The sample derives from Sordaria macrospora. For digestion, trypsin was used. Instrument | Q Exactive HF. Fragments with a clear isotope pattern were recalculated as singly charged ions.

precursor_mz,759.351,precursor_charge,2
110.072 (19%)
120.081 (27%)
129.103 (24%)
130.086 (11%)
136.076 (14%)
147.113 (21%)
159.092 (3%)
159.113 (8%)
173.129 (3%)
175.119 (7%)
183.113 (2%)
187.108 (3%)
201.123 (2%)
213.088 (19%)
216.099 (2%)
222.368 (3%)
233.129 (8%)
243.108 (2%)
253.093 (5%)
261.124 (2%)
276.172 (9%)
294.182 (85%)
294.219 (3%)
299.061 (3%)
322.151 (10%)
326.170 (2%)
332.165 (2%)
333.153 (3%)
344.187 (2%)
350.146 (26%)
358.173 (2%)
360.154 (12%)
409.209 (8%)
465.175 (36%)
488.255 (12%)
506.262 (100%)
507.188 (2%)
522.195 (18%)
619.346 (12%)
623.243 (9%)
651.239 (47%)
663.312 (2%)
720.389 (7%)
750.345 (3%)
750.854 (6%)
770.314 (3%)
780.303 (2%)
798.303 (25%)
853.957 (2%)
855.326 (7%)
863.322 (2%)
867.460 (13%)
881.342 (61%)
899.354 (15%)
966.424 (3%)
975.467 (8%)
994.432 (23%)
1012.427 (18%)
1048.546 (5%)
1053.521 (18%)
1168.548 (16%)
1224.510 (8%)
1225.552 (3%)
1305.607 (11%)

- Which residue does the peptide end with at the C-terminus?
  That is lysine (K).

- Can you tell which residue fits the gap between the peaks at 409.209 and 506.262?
  Measured gap 97.053 versus residue mass 97.053: a match to proline (P).

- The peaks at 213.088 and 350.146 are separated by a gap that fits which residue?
  Subtraction gives 137.058, which matches the residue mass of histidine (H) (137.059).

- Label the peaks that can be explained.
  147.113  y_1 +K
294.182  y_2 +F
409.209  y_3 +D
506.262  y_4 +P
619.346  y_5 +L
720.389  y_6 +T
867.460  y_7 +F
1053.521  y_9 +GE
1168.548  y_10 +D
1305.607  y_11 +H
213.088  b_2 +(-17.03)-QT
350.146  b_3 +H
465.175  b_4 +D
522.195  b_5 +G
651.239  b_6 +E
798.303  b_7 +F
899.354  b_8 +T
1012.427  b_9 +L
1224.510  b_11 +PD
129.103  y_1-H2O
130.086  y_1-NH3
276.172  y_2-H2O
488.255  y_4-H2O
780.303  b_7-H2O
881.342  b_8-H2O
994.432  b_9-H2O
322.151  a_3
623.243  a_6
770.314  a_7
750.345  p-H2O^2
253.093  int HD
326.170  int LPD
360.154  int PDF
110.072  imm H
120.081  imm F

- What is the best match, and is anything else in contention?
  1. (-17.03)-QTHDGEFTLPDFK: 99%

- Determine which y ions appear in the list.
  y1, y2, y3, y4, y5, y6, y7, y9, y10 and y11.